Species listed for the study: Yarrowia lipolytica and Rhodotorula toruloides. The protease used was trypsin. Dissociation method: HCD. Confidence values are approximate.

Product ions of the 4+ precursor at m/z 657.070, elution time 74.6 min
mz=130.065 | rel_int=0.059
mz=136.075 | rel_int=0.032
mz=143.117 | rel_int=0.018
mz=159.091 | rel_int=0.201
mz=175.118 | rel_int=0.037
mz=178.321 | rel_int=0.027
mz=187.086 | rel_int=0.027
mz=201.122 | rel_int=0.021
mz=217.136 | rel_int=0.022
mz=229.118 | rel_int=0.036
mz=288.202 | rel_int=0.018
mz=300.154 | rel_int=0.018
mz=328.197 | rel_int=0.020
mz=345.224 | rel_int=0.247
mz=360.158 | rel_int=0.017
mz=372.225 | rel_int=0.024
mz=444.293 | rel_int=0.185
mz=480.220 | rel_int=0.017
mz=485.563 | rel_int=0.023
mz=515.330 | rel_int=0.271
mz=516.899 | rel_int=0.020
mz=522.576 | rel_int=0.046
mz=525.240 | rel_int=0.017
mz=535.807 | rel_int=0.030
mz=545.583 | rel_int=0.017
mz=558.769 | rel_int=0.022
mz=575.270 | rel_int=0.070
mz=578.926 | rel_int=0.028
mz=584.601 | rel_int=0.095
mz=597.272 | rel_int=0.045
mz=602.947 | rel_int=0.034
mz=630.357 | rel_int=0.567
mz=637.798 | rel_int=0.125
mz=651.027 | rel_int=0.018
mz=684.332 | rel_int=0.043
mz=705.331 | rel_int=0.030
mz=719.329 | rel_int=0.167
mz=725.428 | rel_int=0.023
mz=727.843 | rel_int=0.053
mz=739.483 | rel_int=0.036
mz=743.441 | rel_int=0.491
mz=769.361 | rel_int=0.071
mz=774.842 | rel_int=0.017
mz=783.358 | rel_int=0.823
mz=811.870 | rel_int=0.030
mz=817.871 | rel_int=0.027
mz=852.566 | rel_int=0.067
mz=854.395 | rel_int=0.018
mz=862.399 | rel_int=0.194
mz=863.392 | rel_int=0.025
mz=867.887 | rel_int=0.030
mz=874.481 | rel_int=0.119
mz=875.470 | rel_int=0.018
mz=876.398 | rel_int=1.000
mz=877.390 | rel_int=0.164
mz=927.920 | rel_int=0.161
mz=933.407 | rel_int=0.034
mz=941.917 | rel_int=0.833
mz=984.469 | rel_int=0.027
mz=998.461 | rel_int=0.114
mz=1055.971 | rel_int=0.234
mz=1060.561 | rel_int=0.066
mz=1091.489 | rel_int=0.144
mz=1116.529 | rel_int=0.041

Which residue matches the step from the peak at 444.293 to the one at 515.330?
Gap of 71.037 observed, consistent with residue mass 71.037 for alanine (A).

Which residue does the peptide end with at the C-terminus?
Arginine, i.e. R.

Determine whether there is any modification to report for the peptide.
No modification to report.

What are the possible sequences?
TNEYRDRNPQYQWMLDAVGLR
Posterior probability: 0.99

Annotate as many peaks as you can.
y1+: 175.118
y2+: 288.202
y3+: 345.224
y4+: 444.293
y5+: 515.330
y6+: 630.357
y7+: 743.441
y7++: 372.225
y8+: 874.481
y9+: 1060.561
b8++: 525.240
b10++: 637.798
b11++: 719.329
b12++: 783.358
b12+++: 522.576
b13++: 876.398
b13+++: 584.601
b14++: 941.917
b15++: 998.461
b16++: 1055.971
b17++: 1091.489
y3-NH3+: 328.197
y7-H2O+: 725.428
b12-NH3++: 774.842
b13-NH3++: 867.887
b14-NH3++: 933.407
internal LD-CO: 201.122
internal LD: 229.118
internal LDA: 300.154
internal MLD: 360.158
immonium Y: 136.075
immonium W: 159.091